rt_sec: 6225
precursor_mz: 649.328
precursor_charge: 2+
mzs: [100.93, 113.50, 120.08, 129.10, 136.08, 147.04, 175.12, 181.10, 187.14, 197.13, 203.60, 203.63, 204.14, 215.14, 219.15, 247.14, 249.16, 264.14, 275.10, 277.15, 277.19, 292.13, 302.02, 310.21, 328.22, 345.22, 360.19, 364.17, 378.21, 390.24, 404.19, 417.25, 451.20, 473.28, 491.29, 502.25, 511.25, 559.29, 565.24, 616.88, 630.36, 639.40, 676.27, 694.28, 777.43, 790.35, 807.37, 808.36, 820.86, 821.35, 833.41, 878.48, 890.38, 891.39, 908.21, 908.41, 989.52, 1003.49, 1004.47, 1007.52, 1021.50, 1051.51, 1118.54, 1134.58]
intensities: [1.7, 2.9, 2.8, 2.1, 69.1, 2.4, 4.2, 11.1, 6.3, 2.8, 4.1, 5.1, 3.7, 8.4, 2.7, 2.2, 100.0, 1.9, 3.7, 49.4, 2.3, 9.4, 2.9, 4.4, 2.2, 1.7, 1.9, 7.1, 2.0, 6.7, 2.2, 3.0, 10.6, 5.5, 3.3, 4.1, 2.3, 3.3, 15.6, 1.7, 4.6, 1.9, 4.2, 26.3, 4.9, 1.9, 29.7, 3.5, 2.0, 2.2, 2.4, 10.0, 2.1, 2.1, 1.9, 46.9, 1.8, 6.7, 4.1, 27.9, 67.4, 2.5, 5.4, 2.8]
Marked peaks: 129.10 y1-H2O; 136.08 Y immonium; 187.14 int LT-CO; 197.13 int LT-H2O; 204.14 y2; 215.14 int LT; 249.16 a2; 277.15 b2; 310.21 int ILT-H2O; 328.22 int ILT; 364.17 y3; 390.24 b3; 404.19 y7²⁺; 451.20 y4; 473.28 b4-H2O; 491.29 b4; 502.25 y9-H2O²⁺; 511.25 y9²⁺; 559.29 y10-NH3²⁺; 565.24 y5; 676.27 y6-H2O; 694.28 y6; 790.35 y7-NH3; 807.37 y7; 891.39 y8-NH3; 908.41 y8; 1003.49 y9-H2O; 1004.47 y9-NH3; 1021.50 y9; 1134.58 y10
Best match: YILTLENSC[+57.0215]GK 99%
Mods: carbamidomethylation on C9
Molecular formula: C56H92N14O19S
Monoisotopic mass: 1296.6384 Da
Explained intensity: 78%
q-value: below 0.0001
Protein's organism: Homo sapiens
Looks chimeric with: YQETFNVIER (2+, m/z 649.82): 175.12 y1; 292.13 b2; 417.25 y3; 630.36 y5; 777.43 y6; 1007.52 y8

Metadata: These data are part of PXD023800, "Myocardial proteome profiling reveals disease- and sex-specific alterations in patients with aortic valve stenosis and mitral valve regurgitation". Organism of origin: Homo sapiens. Experimental condition: run type: pooled QC; method: Q Exactive HF-X, label-free data-dependent acquisition, unfractionated. Digestion: trypsin. MS/MS fragmentation: HCD.